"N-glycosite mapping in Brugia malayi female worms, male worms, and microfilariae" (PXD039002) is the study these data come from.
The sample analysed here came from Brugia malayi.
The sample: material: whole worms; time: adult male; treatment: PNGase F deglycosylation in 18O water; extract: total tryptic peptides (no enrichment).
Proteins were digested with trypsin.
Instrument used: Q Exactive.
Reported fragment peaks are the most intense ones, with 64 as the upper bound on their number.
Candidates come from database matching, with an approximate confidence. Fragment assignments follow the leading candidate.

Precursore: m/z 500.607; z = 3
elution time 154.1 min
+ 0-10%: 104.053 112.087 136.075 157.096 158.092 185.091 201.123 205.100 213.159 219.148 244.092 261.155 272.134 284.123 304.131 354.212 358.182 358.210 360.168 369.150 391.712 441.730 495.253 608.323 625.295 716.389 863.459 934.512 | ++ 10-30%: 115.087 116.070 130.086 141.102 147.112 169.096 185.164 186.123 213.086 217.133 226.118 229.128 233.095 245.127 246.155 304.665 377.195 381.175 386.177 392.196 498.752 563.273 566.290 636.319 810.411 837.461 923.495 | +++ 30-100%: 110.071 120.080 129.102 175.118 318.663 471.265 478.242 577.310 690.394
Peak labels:
y1	175.118
y2	246.155
y3	377.195
y4	478.242
y5	577.310
y6	690.394
y7	837.461
y8	934.512
b2	186.123
b4	354.212
b6	566.290
b8	810.411
b9	923.495
y1-NH3	158.092
y2-NH3	229.128
y3-NH3	360.168
b2-NH3	169.096
b5-H2O^2	217.133
internal PD-CO	185.091
internal LV-CO	185.164
internal VT	201.123
internal TM-CO	205.100
internal PD	213.086
internal LV	213.159
internal TM	233.095
internal PF	245.127
internal APD	284.123
internal TMA	304.131
internal PFL	358.210
internal PAPD	381.175
internal PAPDPF	625.295
imm M	104.053
imm R-NH3	112.087
imm F	120.080
Suggested sequence: GKPAPDPFLVTMAR, probability 99%
Mods: none | Explained intensity: 55% | Bonds covered: 10 of 13 | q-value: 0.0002 | Taxon: Brugia malayi | Measured neutral mass: 1498.799 Da | Residues whose order the peaks leave open: G1-K2, P3-A4, P5-D6